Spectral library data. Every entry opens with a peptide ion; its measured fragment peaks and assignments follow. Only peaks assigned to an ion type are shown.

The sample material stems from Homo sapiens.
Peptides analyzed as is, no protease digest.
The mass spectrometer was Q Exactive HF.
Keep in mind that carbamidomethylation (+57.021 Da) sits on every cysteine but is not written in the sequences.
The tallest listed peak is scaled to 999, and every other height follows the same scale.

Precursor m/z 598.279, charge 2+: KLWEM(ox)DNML
(84.045,202) "immonium E-H2O"
(84.081,283) "immonium K-NH3"
(86.097,999) "immonium L/I"
(102.055,94) "immonium E"
(104.053,309) "immonium M"
(132.102,262) "y1"
(159.092,136) "immonium W"
(242.187,111) "b2"
(263.142,131) "y2"
(428.266,147) "b3"
(869.411,99) "b7-CH4SO"
(933.415,698) "b7"
(1064.459,90) "b8"
Estimated confidence: 0.99

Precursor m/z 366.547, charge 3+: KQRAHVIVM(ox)
(84.045,62) "immonium Q-NH3"
(84.082,442) "immonium K-NH3"
(86.097,303) "immonium L/I"
(102.056,94) "y1-CH4SO"
(110.072,102) "immonium H"
(166.054,552) "y1"
(201.124,202) "y2-CH4SO"
(265.122,103) "y2"
(311.183,75) "b5 2+"
(493.263,49) "int(QRAH)"
(604.335,167) "b5-NH3"
(621.362,63) "b5"
(692.432,567) "a6"
(703.400,263) "b6-NH3"
(720.428,916) "b6"
(805.517,703) "a7"
(816.486,197) "b7-NH3"
(833.511,999) "b7"
(904.586,175) "a8"
(905.531,500) "y8-CH4SO"
(932.581,399) "b8"
Estimated confidence: 0.99

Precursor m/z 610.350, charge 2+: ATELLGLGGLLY
(86.097,999) "immonium L/I"
(136.076,414) "immonium Y"
(155.082,60) "b2-H2O"
(173.092,84) "b2"
(182.081,430) "y1"
(199.180,104) "int(LL-CO)"
(203.103,76) "int(TE-CO)"
(227.175,80) "int(LL)"
(228.134,251) "int(GLG)"
(231.097,61) "int(TE)"
(243.134,52) "int(EL)"
(284.124,171) "b3-H2O"
(285.156,44) "int(GLGG)"
(295.166,297) "y2"
(302.135,185) "b3"
(341.218,203) "int(LGLG)"
(344.181,60) "int(TEL)"
(397.208,82) "b4-H2O"
(415.218,161) "b4"
(510.293,62) "b5-H2O"
(567.314,88) "b6-H2O"
(585.324,104) "b6"
(680.398,80) "b7-H2O"
(692.400,45) "y7"
(698.409,69) "b7"
(794.438,152) "b9-H2O"
(812.450,256) "b9"
(907.524,105) "b10-H2O"
(925.531,88) "b10"
Estimated confidence: 0.99